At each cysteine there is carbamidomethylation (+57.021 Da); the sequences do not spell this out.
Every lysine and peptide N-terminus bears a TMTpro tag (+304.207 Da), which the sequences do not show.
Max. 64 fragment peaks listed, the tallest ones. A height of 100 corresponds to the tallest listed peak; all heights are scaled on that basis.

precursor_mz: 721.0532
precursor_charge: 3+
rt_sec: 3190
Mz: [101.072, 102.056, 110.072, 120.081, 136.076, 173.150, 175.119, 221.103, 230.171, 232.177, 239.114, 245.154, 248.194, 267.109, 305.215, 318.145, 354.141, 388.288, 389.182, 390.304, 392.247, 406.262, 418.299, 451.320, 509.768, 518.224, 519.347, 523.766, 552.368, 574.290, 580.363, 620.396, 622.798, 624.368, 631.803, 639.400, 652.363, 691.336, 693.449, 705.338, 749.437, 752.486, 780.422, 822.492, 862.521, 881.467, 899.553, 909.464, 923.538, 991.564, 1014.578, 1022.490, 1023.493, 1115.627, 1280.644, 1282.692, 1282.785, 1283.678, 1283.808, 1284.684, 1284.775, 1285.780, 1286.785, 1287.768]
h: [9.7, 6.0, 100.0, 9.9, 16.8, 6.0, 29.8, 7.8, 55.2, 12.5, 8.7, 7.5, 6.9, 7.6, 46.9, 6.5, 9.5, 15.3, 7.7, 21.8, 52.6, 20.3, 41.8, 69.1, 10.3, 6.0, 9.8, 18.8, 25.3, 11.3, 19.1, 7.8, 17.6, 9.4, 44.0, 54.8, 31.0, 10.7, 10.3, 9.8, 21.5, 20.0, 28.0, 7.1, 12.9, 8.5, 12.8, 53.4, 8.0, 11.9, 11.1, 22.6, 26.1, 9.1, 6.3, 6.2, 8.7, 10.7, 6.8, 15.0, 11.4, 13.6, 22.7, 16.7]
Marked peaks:
m/z 101.072: immonium Q
m/z 102.056: immonium E
m/z 110.072: immonium H
m/z 120.081: immonium F
m/z 136.076: immonium Y
m/z 221.103: int(HT-H2O)
m/z 239.114: int(HT)
m/z 267.109: int(EH)
m/z 305.215: intact tag
m/z 354.141: int(HTD)
m/z 389.182: int(PYQ)
m/z 392.247: b1
m/z 451.320: y1
m/z 518.224: int(PYQE)
m/z 523.766: b6++
m/z 552.368: y2
m/z 574.290: b7++
m/z 622.798: b8-H2O++
m/z 624.368: a3
m/z 631.803: b8++
m/z 639.400: y3
m/z 652.363: b3
m/z 705.338: b9++
m/z 752.486: y4
m/z 780.422: b4
m/z 881.467: a5
m/z 899.553: y5
m/z 909.464: b5
m/z 1014.578: y6
m/z 1115.627: y7
Peptide: SPYQEHTDFLSTK
Assignment confidence: very strong, 99%
Other contenders: none found
Modified residues: only the fixed ones | Theoretical neutral mass: 2160.1348 Da | Bond coverage: 11 of 12 | Precursor neutral mass: 2160.138 Da | Order not shown by the fragments: P2-Y3

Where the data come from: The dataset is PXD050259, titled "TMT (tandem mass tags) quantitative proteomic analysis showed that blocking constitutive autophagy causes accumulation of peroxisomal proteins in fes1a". Organism of origin: Arabidopsis thaliana. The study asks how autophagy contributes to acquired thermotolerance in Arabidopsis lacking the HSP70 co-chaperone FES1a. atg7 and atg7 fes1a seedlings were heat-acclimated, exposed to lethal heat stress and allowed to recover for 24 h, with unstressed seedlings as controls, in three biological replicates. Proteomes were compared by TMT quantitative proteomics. Experimental condition: material: seedlings; medium: MS solid medium. The digesting enzyme was trypsin. Spectra were recorded on Q Exactive HF using HCD fragmentation.